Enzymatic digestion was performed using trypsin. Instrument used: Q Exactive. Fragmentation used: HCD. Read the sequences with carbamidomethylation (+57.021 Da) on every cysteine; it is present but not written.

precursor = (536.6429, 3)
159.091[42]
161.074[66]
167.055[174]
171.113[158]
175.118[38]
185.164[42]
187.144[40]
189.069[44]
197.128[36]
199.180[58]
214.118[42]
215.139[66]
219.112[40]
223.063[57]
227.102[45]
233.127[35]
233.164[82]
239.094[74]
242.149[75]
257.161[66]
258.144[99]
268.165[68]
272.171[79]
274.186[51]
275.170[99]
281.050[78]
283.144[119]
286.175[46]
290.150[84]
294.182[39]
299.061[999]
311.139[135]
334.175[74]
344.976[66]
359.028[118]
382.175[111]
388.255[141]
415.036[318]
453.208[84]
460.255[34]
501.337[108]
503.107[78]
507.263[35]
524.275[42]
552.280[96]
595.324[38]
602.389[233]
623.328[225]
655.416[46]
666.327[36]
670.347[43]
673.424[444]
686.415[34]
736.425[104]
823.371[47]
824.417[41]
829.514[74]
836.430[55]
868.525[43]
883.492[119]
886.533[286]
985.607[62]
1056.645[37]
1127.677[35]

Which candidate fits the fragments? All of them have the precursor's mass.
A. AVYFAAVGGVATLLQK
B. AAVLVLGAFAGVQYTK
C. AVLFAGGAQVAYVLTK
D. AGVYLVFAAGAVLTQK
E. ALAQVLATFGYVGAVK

AVYFAAVGGVATLLQK (A). The number of matched b and y ions is 15 for A, 1 for B, 1 for C, 1 for D and 0 for E.

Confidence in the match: 99%
Matched peaks:
171.113 → b2
214.118 → int. VGG
242.149 → int. AAV
257.161 → y2-H2O
258.144 → y2-NH3
268.165 → int. ATL-H2O
275.170 → y2
286.175 → int. ATL
290.150 → int. FAA
334.175 → b3
382.175 → int. YFA
388.255 → y3
501.337 → y4
552.280 → b5
595.324 → a6
602.389 → y5
623.328 → b6
655.416 → y6-H2O
673.424 → y6
829.514 → y8
836.430 → b9
868.525 → y9-H2O
886.533 → y9
985.607 → y10
1056.645 → y11
1127.677 → y12